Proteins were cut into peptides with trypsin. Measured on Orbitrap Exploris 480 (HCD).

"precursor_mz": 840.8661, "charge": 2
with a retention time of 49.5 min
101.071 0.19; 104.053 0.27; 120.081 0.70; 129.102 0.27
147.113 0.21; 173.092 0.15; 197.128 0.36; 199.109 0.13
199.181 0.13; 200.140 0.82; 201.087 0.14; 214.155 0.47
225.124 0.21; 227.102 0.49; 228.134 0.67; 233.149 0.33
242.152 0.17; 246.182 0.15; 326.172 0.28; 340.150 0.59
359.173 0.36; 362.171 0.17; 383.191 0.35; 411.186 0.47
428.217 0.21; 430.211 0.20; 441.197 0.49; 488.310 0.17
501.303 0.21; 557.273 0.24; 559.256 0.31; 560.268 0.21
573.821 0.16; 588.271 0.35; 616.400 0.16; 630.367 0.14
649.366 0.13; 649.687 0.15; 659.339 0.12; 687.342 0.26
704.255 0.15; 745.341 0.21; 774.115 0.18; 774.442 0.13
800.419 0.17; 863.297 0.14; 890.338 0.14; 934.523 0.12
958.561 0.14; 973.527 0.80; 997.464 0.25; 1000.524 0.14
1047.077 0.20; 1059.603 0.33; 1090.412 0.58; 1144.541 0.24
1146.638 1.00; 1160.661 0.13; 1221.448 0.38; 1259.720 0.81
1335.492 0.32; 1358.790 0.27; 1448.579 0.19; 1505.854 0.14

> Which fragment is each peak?
233.149: y2 +IT | 228.134: b2 +NI | 359.173: b3 +M | 430.211: b4 +A | 559.256: b5 +E | 745.341: b6 +W | 1090.412: b9 +DDD | 1221.448: b10 +M | 1335.492: b11 +N | 1448.579: b12 +L | 200.140: a2 | 104.053: immonium M

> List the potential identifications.
  NIMAEWDDDMNLIT 0.99

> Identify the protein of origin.
Tat (Twin-arginine translocation) pathway signal sequence domain protein (Celly_2589, F0RIR2, Cellulophaga lytica), residues 222 to 235.

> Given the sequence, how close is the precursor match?
Against the calculated m/z of 840.8658, the error is +0.3 ppm.